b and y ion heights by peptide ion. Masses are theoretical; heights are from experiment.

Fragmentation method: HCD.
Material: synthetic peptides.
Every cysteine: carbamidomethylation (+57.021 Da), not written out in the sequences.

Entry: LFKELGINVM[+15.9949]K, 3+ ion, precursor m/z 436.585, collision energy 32
147.113 = 90 y1
261.160 = 18 b2
294.148 = 95 y2
393.217 = 44 y3
507.260 = 100 y4
518.297 = 34 b4
524.297 = 43 y9++
597.831 = 25 y10++
620.344 = 16 y5
631.381 = 22 b5
677.365 = 33 y6
688.403 = 51 b6
790.449 = 24 y7
801.487 = 12 b7
919.492 = 29 y8

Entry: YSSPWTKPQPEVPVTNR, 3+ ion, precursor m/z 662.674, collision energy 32
175.119 = 6 y1
251.103 = 10 b2
289.162 = 1 y2
293.669 = 30 y5++
338.135 = 1 b3
343.203 = 1 y6++
390.210 = 9 y3
435.187 = 1 b4
456.251 = 8 y8++
474.235 = 2 b8++
489.278 = 7 y4
538.264 = 1 b9++
568.807 = 7 y10++
586.331 = 100 y5
621.267 = 1 b5
632.854 = 10 y11++
683.378 = 12 y12++
685.399 = 18 y6
722.314 = 1 b6
776.418 = 16 y13++
814.442 = 5 y7
824.944 = 29 y14++
850.409 = 1 b7
868.460 = 12 y15++
911.495 = 35 y8
911.976 = 8 y16++
947.462 = 1 b8
1039.553 = 2 y9
1075.521 = 3 b9
1136.606 = 51 y10
1264.701 = 3 y11
1301.616 = 1 b11
1365.749 = 2 y12
1400.684 = 1 b12
1551.828 = 1 y13

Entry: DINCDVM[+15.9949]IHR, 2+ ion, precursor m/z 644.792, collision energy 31
175.119 = 73 y1
229.118 = 65 b2
312.178 = 83 y2
336.187 = 2 y5++
343.161 = 30 b3
425.262 = 42 y3
473.715 = 33 y7++
503.192 = 11 b4
530.737 = 100 y8++
572.297 = 50 y4
587.279 = 11 y9++
618.219 = 8 b5
671.366 = 46 y5
717.287 = 7 b6
786.393 = 79 y6
864.323 = 6 b7
946.423 = 77 y7
1060.466 = 88 y8
1114.466 = 6 b9

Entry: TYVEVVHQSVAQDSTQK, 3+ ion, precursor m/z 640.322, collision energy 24
147.113 = 1 y1
265.118 = 29 b2
353.672 = 1 y6++
364.187 = 4 b3
389.190 = 2 y7++
414.716 = 1 b7++
463.251 = 3 y4
493.229 = 2 b4
522.261 = 3 b9++
578.278 = 2 y5
614.799 = 6 y11++
664.334 = 6 y12++
706.337 = 3 y6
713.868 = 11 y13++
777.374 = 9 y7
778.389 = 31 y14++
827.923 = 100 y15++
828.425 = 71 b7
876.442 = 2 y8
909.455 = 6 y16++
963.474 = 3 y9
1043.516 = 1 b9
1091.533 = 2 y10
1228.592 = 1 y11

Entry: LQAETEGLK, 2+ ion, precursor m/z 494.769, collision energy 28
147.113 = 48 y1
242.150 = 46 b2
438.227 = 16 y8++
442.230 = 13 b4
676.351 = 25 y6
747.388 = 100 y7
875.447 = 16 y8

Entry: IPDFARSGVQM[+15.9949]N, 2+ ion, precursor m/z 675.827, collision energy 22
133.061 = 3 y1
211.144 = 6 b2
280.096 = 13 y2
326.171 = 6 b3
408.155 = 8 y3
473.239 = 3 b4
507.223 = 1 y4
513.245 = 1 y9++
536.283 = 3 b10++
544.277 = 3 b5
564.245 = 1 y5
570.759 = 2 y10++
609.800 = 29 b11++
619.285 = 100 y11++
651.277 = 5 y6
700.378 = 5 b6
787.410 = 2 b7
807.378 = 4 y7
844.431 = 1 b8
878.415 = 5 y8
943.500 = 8 b9
1025.483 = 4 y9
1071.558 = 8 b10
1140.510 = 8 y10
1218.594 = 1 b11
1237.563 = 3 y11

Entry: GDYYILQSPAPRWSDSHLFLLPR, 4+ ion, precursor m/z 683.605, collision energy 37
173.056 = 10 b2
175.119 = 12 y1
272.172 = 16 y2
336.119 = 54 b3
385.256 = 12 y3
448.279 = 4 y7++
491.795 = 10 y8++
498.340 = 25 y4
499.182 = 10 b4
597.993 = 7 y15+++
612.266 = 4 b5
627.004 = 9 y16+++
645.408 = 73 y5
707.385 = 6 y18+++
758.492 = 43 y6
812.441 = 22 y13++
847.960 = 6 y14++
896.486 = 100 y15++
940.002 = 81 y16++
982.583 = 17 y8
1004.032 = 38 y17++
1060.574 = 31 y18++

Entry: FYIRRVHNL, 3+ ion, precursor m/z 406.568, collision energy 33
132.102 = 13 y1
246.145 = 5 y2
311.139 = 7 b2
368.716 = 26 b5++
397.741 = 9 y6++
418.250 = 11 b6++
454.283 = 15 y7++
486.780 = 100 b7++
535.815 = 58 y8++
543.801 = 39 b8++
580.324 = 4 b4
638.373 = 1 y5
736.425 = 3 b5
835.494 = 11 b6

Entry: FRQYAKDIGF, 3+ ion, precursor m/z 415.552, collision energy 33
166.086 = 100 y1
216.621 = 2 b3++
223.108 = 21 y2
304.177 = 20 b2
397.719 = 4 b6++
432.235 = 22 b3
455.233 = 32 b7++
511.775 = 2 b8++
540.285 = 3 b9++
579.314 = 9 y5
595.299 = 20 b4
650.351 = 4 y6
666.336 = 40 b5
794.431 = 9 b6
909.458 = 14 b7